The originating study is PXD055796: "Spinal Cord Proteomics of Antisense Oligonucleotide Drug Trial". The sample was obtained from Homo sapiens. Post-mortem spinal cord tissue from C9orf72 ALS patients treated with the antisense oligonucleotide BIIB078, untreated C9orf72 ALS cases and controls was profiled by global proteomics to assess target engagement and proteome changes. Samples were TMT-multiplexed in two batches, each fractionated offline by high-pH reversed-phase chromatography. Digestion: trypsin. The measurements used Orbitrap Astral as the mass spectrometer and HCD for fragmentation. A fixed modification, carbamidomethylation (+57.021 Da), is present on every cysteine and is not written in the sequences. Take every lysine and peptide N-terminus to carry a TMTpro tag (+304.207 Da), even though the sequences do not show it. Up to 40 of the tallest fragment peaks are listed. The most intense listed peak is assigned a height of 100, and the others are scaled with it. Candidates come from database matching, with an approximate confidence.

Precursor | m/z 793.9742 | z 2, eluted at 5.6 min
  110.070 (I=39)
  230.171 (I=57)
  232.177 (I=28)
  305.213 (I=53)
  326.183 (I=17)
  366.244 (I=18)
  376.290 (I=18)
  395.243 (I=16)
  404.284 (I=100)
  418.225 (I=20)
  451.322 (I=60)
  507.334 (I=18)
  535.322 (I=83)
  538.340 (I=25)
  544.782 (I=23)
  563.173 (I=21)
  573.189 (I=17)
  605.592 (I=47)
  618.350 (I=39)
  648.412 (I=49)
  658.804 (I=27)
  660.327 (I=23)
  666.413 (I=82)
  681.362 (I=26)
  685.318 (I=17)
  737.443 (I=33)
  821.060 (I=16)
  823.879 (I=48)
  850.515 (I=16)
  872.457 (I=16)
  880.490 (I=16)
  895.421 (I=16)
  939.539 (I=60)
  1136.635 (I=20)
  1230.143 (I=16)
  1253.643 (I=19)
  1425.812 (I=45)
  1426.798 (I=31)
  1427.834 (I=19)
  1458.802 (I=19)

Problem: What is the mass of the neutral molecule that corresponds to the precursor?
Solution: Neutral mass: 1585.934 Da; formula: (m/z − 1.00728) × 2.

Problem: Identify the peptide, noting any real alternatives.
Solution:
#1 VMLTTAGGTK, secure

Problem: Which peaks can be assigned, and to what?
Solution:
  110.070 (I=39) unassigned
  230.171 (I=57) unassigned
  232.177 (I=28) unassigned
  305.213 (I=53) tag ion
  326.183 (I=17) unassigned
  366.244 (I=18) unassigned
  376.290 (I=18) a1
  395.243 (I=16) unassigned
  404.284 (I=100) b1
  418.225 (I=20) unassigned
  451.322 (I=60) y1
  507.334 (I=18) a2
  535.322 (I=83) b2
  538.340 (I=25) unassigned
  544.782 (I=23) unassigned
  563.173 (I=21) unassigned
  573.189 (I=17) unassigned
  605.592 (I=47) unassigned
  618.350 (I=39) unassigned
  648.412 (I=49) b3
  658.804 (I=27) unassigned
  660.327 (I=23) unassigned
  666.413 (I=82) y4
  681.362 (I=26) unassigned
  685.318 (I=17) unassigned
  737.443 (I=33) y5
  821.060 (I=16) unassigned
  823.879 (I=48) unassigned
  850.515 (I=16) b5
  872.457 (I=16) unassigned
  880.490 (I=16) unassigned
  895.421 (I=16) unassigned
  939.539 (I=60) y7
  1136.635 (I=20) b9
  1230.143 (I=16) unassigned
  1253.643 (I=19) unassigned
  1425.812 (I=45) unassigned
  1426.798 (I=31) unassigned
  1427.834 (I=19) unassigned
  1458.802 (I=19) unassigned

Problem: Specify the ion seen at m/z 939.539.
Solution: It is y7 at m/z 939.539: the last 7 residues (TTAGGTK), charge 1+.

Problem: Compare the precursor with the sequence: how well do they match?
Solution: Theory gives m/z 793.9752; the error is then -1.3 ppm.